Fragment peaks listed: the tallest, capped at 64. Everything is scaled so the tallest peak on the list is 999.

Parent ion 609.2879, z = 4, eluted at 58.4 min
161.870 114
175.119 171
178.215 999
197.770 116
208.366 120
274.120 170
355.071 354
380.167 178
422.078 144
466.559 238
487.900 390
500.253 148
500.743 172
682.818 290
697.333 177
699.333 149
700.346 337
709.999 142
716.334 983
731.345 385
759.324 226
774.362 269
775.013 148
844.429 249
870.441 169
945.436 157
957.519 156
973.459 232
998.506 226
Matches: {"IC[Carbamidomethyl]ANHYITPMM[Oxidation]ELKPNAGSDR": 0.50, "IC[Carbamidomethyl]ANHYITPM[Oxidation]MELKPNAGSDR": 0.50}
From protein: Ran-specific GTPase-activating protein (RANBP1, P43487)
Protein positions: 98-118
What each peak is, taking the likeliest candidate: 175.119 y1 | 274.120 b2 | 380.167 b6++ | 487.900 y13+++ | 682.818 y12++ | 697.333 y18+++ | 716.334 y7 | 731.345 y13++ | 759.324 b6 | 774.362 y20+++ | 844.429 y8 | 957.519 y9 | 973.459 b8

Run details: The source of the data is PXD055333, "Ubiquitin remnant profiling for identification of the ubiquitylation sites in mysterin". Sample source (organism): Homo sapiens. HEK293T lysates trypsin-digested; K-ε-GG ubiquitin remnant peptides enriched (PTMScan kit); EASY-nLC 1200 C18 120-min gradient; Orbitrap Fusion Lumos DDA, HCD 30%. Conditions of this sample: strain: HEK293T; material: cells; genotype: mysterin RING finger and ATPase mutant (H4014N/K2426A/K2775A) overexpression; extract: K-ε-GG ubiquitin remnant peptide enrichment. Digested with trypsin. The measurements used Orbitrap Fusion Lumos as the mass spectrometer and HCD for fragmentation.